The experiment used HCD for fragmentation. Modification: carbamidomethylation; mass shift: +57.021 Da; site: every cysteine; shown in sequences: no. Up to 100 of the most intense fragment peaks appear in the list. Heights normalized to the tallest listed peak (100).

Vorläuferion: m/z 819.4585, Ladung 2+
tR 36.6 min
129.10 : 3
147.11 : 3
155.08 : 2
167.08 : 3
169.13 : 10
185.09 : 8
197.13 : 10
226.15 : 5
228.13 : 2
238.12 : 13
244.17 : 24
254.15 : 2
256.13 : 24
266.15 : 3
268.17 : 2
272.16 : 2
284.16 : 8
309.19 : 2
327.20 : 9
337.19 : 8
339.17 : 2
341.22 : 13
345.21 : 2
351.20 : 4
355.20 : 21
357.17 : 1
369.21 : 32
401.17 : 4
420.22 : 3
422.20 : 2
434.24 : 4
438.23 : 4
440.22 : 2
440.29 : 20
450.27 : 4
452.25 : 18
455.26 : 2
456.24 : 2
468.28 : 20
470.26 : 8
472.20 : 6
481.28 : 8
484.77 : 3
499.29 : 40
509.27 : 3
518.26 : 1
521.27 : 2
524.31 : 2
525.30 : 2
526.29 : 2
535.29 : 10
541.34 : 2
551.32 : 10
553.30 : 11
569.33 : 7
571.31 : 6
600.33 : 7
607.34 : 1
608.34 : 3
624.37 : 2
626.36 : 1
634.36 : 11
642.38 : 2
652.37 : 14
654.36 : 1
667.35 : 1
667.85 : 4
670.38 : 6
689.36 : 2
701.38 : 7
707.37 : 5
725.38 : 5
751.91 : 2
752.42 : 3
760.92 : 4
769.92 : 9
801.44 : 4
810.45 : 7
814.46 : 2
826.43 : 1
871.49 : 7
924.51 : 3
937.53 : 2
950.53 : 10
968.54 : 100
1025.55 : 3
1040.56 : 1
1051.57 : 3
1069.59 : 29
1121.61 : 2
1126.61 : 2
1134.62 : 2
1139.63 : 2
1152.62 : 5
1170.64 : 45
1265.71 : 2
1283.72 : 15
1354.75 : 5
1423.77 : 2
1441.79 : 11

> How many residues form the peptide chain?
17 amino acid residues.

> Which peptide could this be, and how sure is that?
VPSALTTPGLTTPGTPK, confident

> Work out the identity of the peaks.
147.11,y1 +K
244.17,y2 +P
345.21,y3 +T
499.29,y5 +PG
600.33,y6 +T
701.38,y7 +T
814.46,y8 +L
871.49,y9 +G
968.54,y10 +P
484.77,y10²⁺
1069.59,y11 +T
1170.64,y12 +T
1283.72,y13 +L
1354.75,y14 +A
1441.79,y15 +S
769.92,y16²⁺ +P
197.13,b2 +VP
284.16,b3 +S
355.20,b4 +A
468.28,b5 +L
569.33,b6 +T
670.38,b7 +T
937.53,b10 +PGL
1139.63,b12 +TT
129.10,y1-H2O
226.15,y2-H2O
327.20,y3-H2O
481.28,y5-H2O
950.53,y10-H2O
1051.57,y11-H2O
526.29,y11-H2O²⁺
1152.62,y12-H2O
1265.71,y13-H2O
1423.77,y15-H2O
760.92,y16-H2O²⁺
266.15,b3-H2O
337.19,b4-H2O
450.27,b5-H2O
551.32,b6-H2O
652.37,b7-H2O
1121.61,b12-H2O
169.13,a2
440.29,a5
541.34,a6
642.38,a7
810.45,parent-H2O²⁺
155.08,internal PG
167.08,internal PS-H2O
185.09,internal PS
238.12,internal PSA-H2O
254.15,internal SAL-H2O
256.13,internal PSA
268.17,internal PGL
272.16,internal SAL
369.21,internal PSAL
470.26,internal PSALT
571.31,internal PSALTT

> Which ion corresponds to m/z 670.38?
m/z: 670.38 | Ion: b7 | Description: the first 7 residues (VPSALTT), charge 1+

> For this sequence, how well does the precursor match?
Calculation gives m/z 819.4591, hence an error of -0.7 ppm.